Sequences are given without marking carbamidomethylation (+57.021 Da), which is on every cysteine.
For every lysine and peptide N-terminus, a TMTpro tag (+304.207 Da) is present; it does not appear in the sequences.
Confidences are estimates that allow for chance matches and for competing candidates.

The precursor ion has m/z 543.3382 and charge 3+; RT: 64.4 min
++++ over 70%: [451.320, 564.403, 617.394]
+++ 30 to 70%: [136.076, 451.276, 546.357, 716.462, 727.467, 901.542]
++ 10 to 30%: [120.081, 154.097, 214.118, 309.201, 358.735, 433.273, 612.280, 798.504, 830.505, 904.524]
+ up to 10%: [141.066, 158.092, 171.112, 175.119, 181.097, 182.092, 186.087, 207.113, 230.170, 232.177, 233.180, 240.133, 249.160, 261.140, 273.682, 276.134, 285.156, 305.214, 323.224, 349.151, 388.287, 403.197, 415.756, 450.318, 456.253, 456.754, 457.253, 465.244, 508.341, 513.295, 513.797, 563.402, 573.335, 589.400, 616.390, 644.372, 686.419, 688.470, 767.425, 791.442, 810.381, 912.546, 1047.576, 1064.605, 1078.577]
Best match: QLAVNAYLK
Est. probability: 99%
Other contenders: -
Modifications: only the fixed ones; Molecular formula: C63[13C]14H128N14[15N]4O19; Precursor mass error: -1.6 ppm; Matched intensity: 69%; Bond coverage: 8 of 8; Protein: Eukaryotic translation initiation factor 3 subunit A (Eif3a, P23116); Position in protein: 551-559; Neutral mass: 1626.993 Da; Residues the ladder does not order: none
Assignments: 136.076 [immonium Y]; 158.092 [internal NA-CO]; 171.112 [internal AV]; 186.087 [internal NA]; 214.118 [internal VN]; 285.156 [internal AVN]; 305.214 [tag ion]; 349.151 [internal NAY]; 433.273 [b1]; 451.320 [y1]; 546.357 [b2]; 564.403 [y2]; 589.400 [a3]; 617.394 [b3]; 688.470 [a4]; 716.462 [b4]; 727.467 [y3]; 798.504 [y4]; 830.505 [b5]; 901.542 [b6]; 912.546 [y5]; 1047.576 [b7-NH3]; 1064.605 [b7]

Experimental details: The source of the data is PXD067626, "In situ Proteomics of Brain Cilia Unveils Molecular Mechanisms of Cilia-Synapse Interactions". Species of origin: Mus musculus. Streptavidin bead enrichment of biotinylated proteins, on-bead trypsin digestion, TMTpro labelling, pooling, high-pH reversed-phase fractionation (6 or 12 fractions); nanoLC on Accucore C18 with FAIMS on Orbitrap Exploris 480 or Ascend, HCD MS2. The protease here was trypsin. Fragmentation by HCD.